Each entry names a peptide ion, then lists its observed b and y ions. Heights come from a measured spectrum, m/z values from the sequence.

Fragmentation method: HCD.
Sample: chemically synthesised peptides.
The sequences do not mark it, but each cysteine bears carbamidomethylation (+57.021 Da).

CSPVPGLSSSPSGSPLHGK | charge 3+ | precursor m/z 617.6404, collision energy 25
204.1343 <3> = y_2
248.0699 <27> = b_2
341.1932 <1> = y_3
345.1227 <3> = b_3
440.2378 <39> = y_9²⁺
444.1911 <19> = b_4
483.7538 <8> = y_10²⁺
527.2698 <3> = y_11²⁺
551.3300 <4> = y_5
570.7858 <4> = y_12²⁺
598.2654 <5> = b_6
655.8386 <2> = y_14²⁺
704.3650 <100> = y_15²⁺
711.3494 <7> = b_7
753.8992 <4> = y_16²⁺
782.4155 <6> = y_8
798.3815 <2> = b_8
802.4255 <66> = y_17²⁺
879.4683 <41> = y_9
885.4135 <1> = b_9
966.5003 <6> = y_10
972.4455 <5> = b_10
1053.5323 <3> = y_11
1140.5643 <4> = y_12
1407.7227 <2> = y_15

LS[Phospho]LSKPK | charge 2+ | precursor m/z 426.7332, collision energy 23
147.1128 <18> = y_1
244.1656 <92> = y_2
281.0897 <63> = b_2
286.6920 <11> = y_5²⁺
370.1911 <47> = y_6²⁺
372.2605 <22> = y_3
459.2926 <98> = y_4
572.3766 <100> = y_5
739.3750 <86> = y_6

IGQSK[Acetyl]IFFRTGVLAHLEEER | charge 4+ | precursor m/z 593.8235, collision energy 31
171.1128 <16> = b_2
175.1190 <14> = y_1
299.1714 <9> = b_3
304.1616 <18> = y_2
406.6985 <38> = y_6²⁺
433.2041 <5> = y_3
442.2170 <13> = y_7²⁺
470.5880 <3> = y_12³⁺
498.7591 <10> = y_8²⁺
519.6108 <3> = y_13³⁺
548.2933 <5> = y_9²⁺
556.3090 <4> = b_5
562.2467 <31> = y_4
568.6337 <24> = y_14³⁺
576.8040 <3> = y_10²⁺
606.3283 <38> = y_15³⁺
627.3279 <5> = y_11²⁺
663.0302 <22> = y_16³⁺
675.3308 <46> = y_5
692.0408 <83> = y_17³⁺
705.3784 <4> = y_12²⁺
734.7271 <15> = y_18³⁺
753.7342 <100> = y_19³⁺
778.9126 <26> = y_13²⁺
812.3897 <32> = y_6
849.4779 <4> = b_15²⁺
852.4468 <66> = y_14²⁺
883.4268 <25> = y_7
908.9888 <64> = y_15²⁺
994.0416 <26> = y_16²⁺
996.5109 <8> = y_8
1037.5576 <56> = y_17²⁺

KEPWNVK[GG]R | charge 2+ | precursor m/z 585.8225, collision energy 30
175.1190 <6> = y_1
258.1448 <7> = b_2
271.1421 <3> = b_4²⁺
417.2568 <5> = y_2
457.2538 <84> = y_6²⁺
516.3253 <3> = y_3
521.7751 <2> = y_7²⁺
541.2769 <1> = b_4
630.3682 <17> = y_4
816.4475 <13> = y_5
913.5002 <100> = y_6
1042.5428 <15> = y_7

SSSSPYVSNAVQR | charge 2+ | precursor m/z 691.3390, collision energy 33
175.0713 <26> = b_2
175.1190 <10> = y_1
262.1034 <2> = b_3
303.1775 <9> = y_2
349.1354 <3> = b_4
402.2459 <8> = y_3
446.1881 <1> = b_5
473.2831 <8> = y_4
517.2749 <51> = y_9²⁺
560.7909 <5> = y_10²⁺
587.3260 <13> = y_5
609.2515 <1> = b_6
674.3580 <83> = y_6
773.4265 <49> = y_7
936.4897 <29> = y_8
1033.5425 <100> = y_9
1120.5746 <8> = y_10
1207.6066 <5> = y_11

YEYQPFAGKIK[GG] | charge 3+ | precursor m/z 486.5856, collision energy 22
261.1557 <5> = y_1
280.1818 <1> = y_4²⁺
293.1132 <29> = b_2
315.7003 <10> = y_5²⁺
374.2398 <5> = y_2
389.2345 <1> = y_6²⁺
437.7609 <39> = y_7²⁺
456.1765 <7> = b_3
501.7902 <2> = y_8²⁺
502.3347 <8> = y_3
559.3562 <53> = y_4
583.3218 <6> = y_9²⁺
584.2351 <49> = b_4
630.3933 <100> = y_5
647.8431 <1> = y_10²⁺
681.2878 <37> = b_5
777.4617 <9> = y_6
828.3563 <10> = b_6
874.5145 <23> = y_7

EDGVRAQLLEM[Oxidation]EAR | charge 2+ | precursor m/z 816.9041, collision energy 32
175.1190 <19> = y_1
246.1561 <57> = y_2
522.2341 <10> = y_4
557.2678 <10> = b_5
694.8694 <100> = y_12²⁺
752.3828 <14> = y_13²⁺
869.4476 <5> = b_8
982.5316 <10> = b_9
1076.5405 <5> = y_9
1111.5742 <19> = b_10
1387.6522 <10> = b_12

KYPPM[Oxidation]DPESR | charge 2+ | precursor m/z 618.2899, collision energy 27
262.1510 <5> = y_2
292.1656 <6> = b_2
424.1844 <3> = y_7²⁺
472.7108 <100> = y_8²⁺
488.2463 <13> = y_4
554.2424 <8> = y_9²⁺
748.3334 <6> = b_6
847.3615 <5> = y_7
944.4142 <20> = y_8
974.4288 <1> = b_8
1107.4775 <3> = y_9

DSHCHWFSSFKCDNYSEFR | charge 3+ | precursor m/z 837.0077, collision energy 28
175.1190 <11> = y_1
322.1874 <56> = y_2
340.1252 <22> = b_3
500.1558 <22> = b_4
538.2620 <22> = y_4
609.7640 <33> = y_9²⁺
637.2147 <33> = b_5
683.2982 <11> = y_10²⁺
701.3253 <22> = y_5
710.2986 <22> = b_11²⁺
770.3303 <67> = y_12²⁺
790.3139 <11> = b_12²⁺
815.3682 <33> = y_6
823.2940 <22> = b_6
843.8645 <33> = y_13²⁺
847.8274 <22> = b_13²⁺
930.3952 <44> = y_7
936.9041 <33> = y_14²⁺
970.3624 <22> = b_7
1005.4336 <44> = y_15²⁺
1085.4490 <56> = y_16²⁺
1090.4258 <100> = y_8
1094.4178 <11> = b_17²⁺
1218.5208 <11> = y_9

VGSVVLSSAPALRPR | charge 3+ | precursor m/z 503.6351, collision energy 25
157.0972 <9> = b_2
175.1190 <3> = y_1
244.1292 <8> = b_3
272.1717 <2> = y_2
343.1976 <13> = b_4
355.2270 <5> = y_6²⁺
390.7456 <3> = y_7²⁺
428.2728 <2> = y_3
434.2616 <10> = y_8²⁺
442.2660 <5> = b_5
477.7776 <46> = y_9²⁺
534.3196 <92> = y_10²⁺
583.8538 <100> = y_11²⁺
633.3881 <19> = y_12²⁺
676.9041 <30> = y_13²⁺
705.4148 <49> = y_14²⁺

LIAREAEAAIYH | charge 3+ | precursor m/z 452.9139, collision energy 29
156.0768 <100> = y_1
227.1754 <12> = b_2
252.1343 <1> = y_4²⁺
287.6528 <1> = y_5²⁺
319.1401 <45> = y_2
432.2242 <7> = y_3
503.2613 <6> = y_4
530.2645 <2> = y_9²⁺
565.7831 <55> = y_10²⁺
574.2984 <5> = y_5
622.3251 <19> = y_11²⁺
654.3933 <3> = b_6
783.4359 <5> = b_7
854.4730 <2> = b_8
925.5101 <5> = b_9